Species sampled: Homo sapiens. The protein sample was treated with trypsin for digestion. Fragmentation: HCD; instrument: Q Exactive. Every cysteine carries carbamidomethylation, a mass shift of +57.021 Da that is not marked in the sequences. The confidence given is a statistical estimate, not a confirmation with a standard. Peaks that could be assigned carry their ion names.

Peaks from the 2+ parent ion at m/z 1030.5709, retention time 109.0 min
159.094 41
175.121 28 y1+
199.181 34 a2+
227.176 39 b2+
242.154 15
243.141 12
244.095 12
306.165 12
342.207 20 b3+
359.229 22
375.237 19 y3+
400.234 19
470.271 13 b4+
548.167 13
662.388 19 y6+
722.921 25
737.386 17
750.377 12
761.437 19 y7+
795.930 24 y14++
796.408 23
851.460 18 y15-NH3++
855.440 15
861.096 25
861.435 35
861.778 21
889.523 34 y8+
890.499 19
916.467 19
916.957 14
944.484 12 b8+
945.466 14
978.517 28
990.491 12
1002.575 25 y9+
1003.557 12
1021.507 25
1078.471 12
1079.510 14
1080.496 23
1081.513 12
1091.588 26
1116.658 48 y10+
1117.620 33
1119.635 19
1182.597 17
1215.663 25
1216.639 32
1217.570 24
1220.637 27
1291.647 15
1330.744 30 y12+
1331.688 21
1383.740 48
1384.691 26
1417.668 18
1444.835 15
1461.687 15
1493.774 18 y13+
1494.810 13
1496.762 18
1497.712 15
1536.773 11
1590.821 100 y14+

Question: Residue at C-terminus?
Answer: R (arginine).

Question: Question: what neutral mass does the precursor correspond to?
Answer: From (m/z − 1.00728) × 2 we get 2059.127 Da.

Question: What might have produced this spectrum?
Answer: ILDQPYDVNLQVTSVLSR
Certainty: very strong, 99%
Lower-ranked matches: nothing close

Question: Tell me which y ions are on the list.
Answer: y1, y3, y6, y7, y8, y9, y10, y12, y13 and y14.

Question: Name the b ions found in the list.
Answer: b2, b3, b4 and b8.